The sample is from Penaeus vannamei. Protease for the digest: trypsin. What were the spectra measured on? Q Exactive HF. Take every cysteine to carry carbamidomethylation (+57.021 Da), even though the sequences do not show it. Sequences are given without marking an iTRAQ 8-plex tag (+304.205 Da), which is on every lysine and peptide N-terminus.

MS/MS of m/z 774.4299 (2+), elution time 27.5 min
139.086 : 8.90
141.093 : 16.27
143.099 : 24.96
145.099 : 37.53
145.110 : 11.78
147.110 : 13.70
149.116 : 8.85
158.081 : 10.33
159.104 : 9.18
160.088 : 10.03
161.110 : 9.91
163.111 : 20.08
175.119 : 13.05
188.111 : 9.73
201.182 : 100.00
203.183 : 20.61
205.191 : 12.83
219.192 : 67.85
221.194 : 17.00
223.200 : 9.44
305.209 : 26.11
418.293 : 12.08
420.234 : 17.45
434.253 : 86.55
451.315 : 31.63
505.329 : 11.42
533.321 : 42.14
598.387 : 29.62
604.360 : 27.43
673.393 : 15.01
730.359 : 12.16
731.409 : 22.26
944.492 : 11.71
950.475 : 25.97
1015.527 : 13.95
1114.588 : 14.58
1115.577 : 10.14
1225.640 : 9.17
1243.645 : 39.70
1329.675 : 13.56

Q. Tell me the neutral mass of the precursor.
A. By the relation M = (m/z − 1.00728) × 2, M is 1546.845 Da.

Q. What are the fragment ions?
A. 451.315 -> y1 +K, 598.387 -> y2 +F, 944.492 -> y6, 1015.527 -> y7 +A, 1114.588 -> y8 +V, 434.253 -> b1 +E, 533.321 -> b2 +V, 604.360 -> b3 +A, 950.475 -> b7, 420.234 -> y5-H2O 2+, 673.393 -> b4-H2O, 505.329 -> a2, 305.209 -> cleaved tag

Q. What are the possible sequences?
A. EVASSGDFK
Probability: 0.99